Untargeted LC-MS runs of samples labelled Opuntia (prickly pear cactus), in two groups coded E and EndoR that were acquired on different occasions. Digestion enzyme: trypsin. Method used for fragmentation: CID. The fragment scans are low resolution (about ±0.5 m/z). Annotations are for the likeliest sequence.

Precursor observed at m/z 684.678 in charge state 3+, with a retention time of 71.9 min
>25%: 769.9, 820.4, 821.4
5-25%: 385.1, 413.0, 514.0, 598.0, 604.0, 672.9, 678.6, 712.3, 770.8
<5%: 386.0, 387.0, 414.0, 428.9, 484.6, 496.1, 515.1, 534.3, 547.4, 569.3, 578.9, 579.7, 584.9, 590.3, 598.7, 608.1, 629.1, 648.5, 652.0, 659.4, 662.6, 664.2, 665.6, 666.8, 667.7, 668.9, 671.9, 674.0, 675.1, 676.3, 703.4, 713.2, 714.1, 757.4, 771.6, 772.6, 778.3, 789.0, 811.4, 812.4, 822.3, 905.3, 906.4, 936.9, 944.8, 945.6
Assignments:
y13 2+	648.5
y14 2+ +Q	712.3
y15 2+ +D	769.9
y16 2+ +T	820.4
b4	413.0
b13 2+	678.6
y18-H2O 3+	598.0
b5-H2O	496.1
a4	385.1
b4 M+1	414.0
Top candidate: [-17.0265]-QMGLTDQDIVALSGGHTLGR, probability 90%
Modifications: cyclisation to pyroglutamate on the N-terminus
Intensity explained: 56%
Bond coverage: 5 of 19
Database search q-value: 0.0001
Precursor neutral mass: 2051.012 Da
Order not fixed by the main ion series: Q1-L4, D8-S13, G14-R20